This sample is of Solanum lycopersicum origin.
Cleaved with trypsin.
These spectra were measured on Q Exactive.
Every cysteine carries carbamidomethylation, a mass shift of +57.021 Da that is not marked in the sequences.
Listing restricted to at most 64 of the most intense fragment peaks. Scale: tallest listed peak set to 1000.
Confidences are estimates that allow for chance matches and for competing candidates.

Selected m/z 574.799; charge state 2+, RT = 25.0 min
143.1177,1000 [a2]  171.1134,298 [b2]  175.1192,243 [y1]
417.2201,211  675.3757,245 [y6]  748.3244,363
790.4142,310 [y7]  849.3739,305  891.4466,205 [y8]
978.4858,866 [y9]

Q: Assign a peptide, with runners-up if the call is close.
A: GLSTDSDVAKR
How sure: 0.99

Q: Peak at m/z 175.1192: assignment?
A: Ion y1 is the peak at m/z 175.1192: the last residue (R), charge 1+.

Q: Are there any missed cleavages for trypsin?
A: Yes, 1: after K10.

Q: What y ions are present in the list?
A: y1, y6, y7, y8 and y9.